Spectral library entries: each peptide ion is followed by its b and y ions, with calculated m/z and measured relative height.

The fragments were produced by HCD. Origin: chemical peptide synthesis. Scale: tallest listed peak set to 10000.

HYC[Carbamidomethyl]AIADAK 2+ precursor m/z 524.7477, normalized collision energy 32
```
147.113 = 8394 = y(1)
218.150 = 10000 = y(2)
301.130 = 5747 = b(2)
333.177 = 3076 = y(3)
404.214 = 1676 = y(4)
532.197 = 2219 = b(4)
588.335 = 1016 = y(6)
645.281 = 2135 = b(5)
716.318 = 819 = b(6)
748.366 = 5396 = y(7)
831.345 = 7236 = b(7)
902.383 = 1854 = b(8)
911.429 = 7090 = y(8)
```

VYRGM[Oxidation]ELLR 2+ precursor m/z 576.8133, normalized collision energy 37
```
175.119 = 10000 = y(1)
263.139 = 673 = b(2)
288.203 = 699 = y(2)
376.673 = 348 = b(6)²⁺
401.287 = 1959 = y(3)
419.240 = 1279 = b(3)
530.330 = 1108 = y(4)
734.387 = 671 = y(6)
752.340 = 1494 = b(6)
865.424 = 889 = b(7)
978.508 = 353 = b(8)
```

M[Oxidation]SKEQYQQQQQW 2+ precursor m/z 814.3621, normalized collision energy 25
```
205.097 = 2229 = y(1)
333.156 = 4072 = y(2)
520.229 = 1451 = b(8)²⁺
584.259 = 1709 = b(9)²⁺
620.271 = 2957 = b(5)
648.288 = 4465 = b(10)²⁺
712.317 = 10000 = b(11)²⁺
783.334 = 4868 = b(6)
911.393 = 5474 = b(7)
1039.451 = 6030 = b(8)
1167.510 = 5190 = b(9)
1295.568 = 6025 = b(10)
```

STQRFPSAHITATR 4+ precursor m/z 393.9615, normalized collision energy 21
```
175.119 = 160 = y(1)
189.087 = 983 = b(2)
224.629 = 50 = y(4)²⁺
237.127 = 318 = b(4)²⁺
281.171 = 234 = y(5)²⁺
310.661 = 240 = b(5)²⁺
318.510 = 486 = y(9)³⁺
347.204 = 502 = y(3)
349.701 = 606 = y(6)²⁺
367.533 = 46 = y(10)³⁺
419.567 = 673 = y(11)³⁺
428.735 = 820 = y(8)²⁺
448.251 = 2112 = y(4)
462.253 = 10000 = y(12)³⁺
473.247 = 856 = b(4)
477.262 = 4624 = y(9)²⁺
495.936 = 3657 = y(13)³⁺
506.752 = 332 = b(9)²⁺
550.796 = 234 = y(10)²⁺
561.336 = 983 = y(5)
620.315 = 347 = b(5)
698.394 = 212 = y(6)
856.464 = 133 = y(8)
875.437 = 166 = b(8)
```